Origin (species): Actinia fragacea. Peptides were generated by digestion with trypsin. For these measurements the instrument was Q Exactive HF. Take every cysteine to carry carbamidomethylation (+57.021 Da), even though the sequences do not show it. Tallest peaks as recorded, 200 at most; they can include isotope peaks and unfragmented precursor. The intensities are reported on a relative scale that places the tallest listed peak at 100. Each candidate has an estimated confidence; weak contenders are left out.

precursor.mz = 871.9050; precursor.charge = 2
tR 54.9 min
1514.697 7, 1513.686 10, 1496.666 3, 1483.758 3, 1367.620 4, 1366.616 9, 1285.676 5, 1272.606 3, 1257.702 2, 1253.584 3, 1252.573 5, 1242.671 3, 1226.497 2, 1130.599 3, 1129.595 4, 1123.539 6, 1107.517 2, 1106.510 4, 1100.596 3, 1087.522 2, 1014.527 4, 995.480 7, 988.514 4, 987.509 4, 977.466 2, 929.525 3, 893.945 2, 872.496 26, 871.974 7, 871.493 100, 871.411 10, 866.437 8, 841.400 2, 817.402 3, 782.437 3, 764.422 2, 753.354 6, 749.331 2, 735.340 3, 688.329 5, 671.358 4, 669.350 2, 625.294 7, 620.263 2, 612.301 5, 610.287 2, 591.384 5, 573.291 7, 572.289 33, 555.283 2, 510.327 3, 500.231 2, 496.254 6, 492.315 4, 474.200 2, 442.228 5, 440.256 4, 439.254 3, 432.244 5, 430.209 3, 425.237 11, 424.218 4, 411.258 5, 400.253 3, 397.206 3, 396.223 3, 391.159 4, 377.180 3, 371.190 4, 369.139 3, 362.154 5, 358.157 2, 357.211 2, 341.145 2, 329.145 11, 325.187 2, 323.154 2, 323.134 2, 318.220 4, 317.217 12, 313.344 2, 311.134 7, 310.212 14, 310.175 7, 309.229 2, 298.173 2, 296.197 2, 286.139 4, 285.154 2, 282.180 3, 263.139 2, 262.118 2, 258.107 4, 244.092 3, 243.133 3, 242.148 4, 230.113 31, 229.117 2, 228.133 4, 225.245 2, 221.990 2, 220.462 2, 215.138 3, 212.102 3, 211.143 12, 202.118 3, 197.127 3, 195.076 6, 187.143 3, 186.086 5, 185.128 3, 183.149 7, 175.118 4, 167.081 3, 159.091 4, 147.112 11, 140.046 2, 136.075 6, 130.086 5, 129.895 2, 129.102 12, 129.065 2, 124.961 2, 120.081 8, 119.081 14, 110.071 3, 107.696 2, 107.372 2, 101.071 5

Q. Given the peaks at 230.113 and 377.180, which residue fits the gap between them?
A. For a gap of 147.067, the match is phenylalanine (F), with residue mass 147.068.

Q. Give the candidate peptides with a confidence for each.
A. TQFNEQELQEWYK
Match probability: 99%

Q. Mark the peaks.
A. 147.112: y1; 310.175: y2; 496.254: y3; 625.294: y4; 753.354: y5; 866.437: y6; 995.480: y7; 1123.539: y8; 1252.573: y9; 1366.616: y10; 1513.686: y11; 230.113: b2; 377.180: b3; 620.263: b5; 129.102: y1-H2O; 130.086: y1-NH3; 735.340: y5-H2O; 977.466: y7-H2O; 1106.510: y8-NH3; 1496.666: y11-NH3; 212.102: b2-H2O; 474.200: b4-NH3; 202.118: a2; 371.190: int QEL; 391.159: int FNE; 500.231: int EQEL; 101.071: imm. Q; 120.081: imm. F; 136.075: imm. Y; 159.091: imm. W; 1107.517: y8-NH3 isotope; 1253.584: y9 isotope; 1367.620: y10 isotope; 1514.697: y11 isotope

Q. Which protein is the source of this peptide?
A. Neurocalcin homolog isoform X1 (LOC116305731, A0A6P8IWQ5, Actinia tenebrosa), residues 20 to 32.

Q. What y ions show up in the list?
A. y1, y2, y3, y4, y5, y6, y7, y8, y9, y10 and y11.

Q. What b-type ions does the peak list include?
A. b2, b3 and b5.